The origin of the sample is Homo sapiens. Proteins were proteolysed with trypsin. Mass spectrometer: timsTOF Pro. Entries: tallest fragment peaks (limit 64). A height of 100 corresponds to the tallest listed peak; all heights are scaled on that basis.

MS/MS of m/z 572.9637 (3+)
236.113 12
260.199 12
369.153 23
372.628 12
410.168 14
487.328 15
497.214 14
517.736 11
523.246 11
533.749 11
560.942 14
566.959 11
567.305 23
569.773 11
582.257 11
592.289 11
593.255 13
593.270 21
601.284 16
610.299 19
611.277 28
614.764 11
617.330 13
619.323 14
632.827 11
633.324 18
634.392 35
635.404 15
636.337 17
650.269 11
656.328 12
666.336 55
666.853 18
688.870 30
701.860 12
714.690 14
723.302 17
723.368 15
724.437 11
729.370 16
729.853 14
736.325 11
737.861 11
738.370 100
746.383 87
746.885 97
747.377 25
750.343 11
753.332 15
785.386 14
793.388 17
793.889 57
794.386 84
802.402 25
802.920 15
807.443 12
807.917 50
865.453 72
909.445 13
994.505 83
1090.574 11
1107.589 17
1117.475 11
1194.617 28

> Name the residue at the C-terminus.
Lysine (K)

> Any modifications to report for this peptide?
Yes, the peptide has propionamide on C10.

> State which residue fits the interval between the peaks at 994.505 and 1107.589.
The difference is 113.084, which corresponds to leucine or isoleucine (L/I), residue mass 113.084.

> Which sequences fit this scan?
  IQSGHSLEGC[Propionamide]FQVIK	0.99

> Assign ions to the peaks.
mz,ion
260.199,y2
369.153,internal SGHS
487.328,y4
566.959,prec-H2O+++
592.289,b6-H2O
593.270,b6-NH3
610.299,b6
634.392,y5
666.336,y11++
723.368,b7
729.370,y13-H2O++
729.853,y13-NH3++
738.370,y13++
793.388,y14-H2O++
793.889,y14-NH3++
794.386,y14-NH3++ iso1
802.402,y14++
865.453,y7
909.445,b9
994.505,y8
1090.574,y9-NH3
1107.589,y9
1194.617,y10

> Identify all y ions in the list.
y2, y4, y5, y7, y8, y9, y10, y11, y13 and y14.

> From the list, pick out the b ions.
b6, b7 and b9.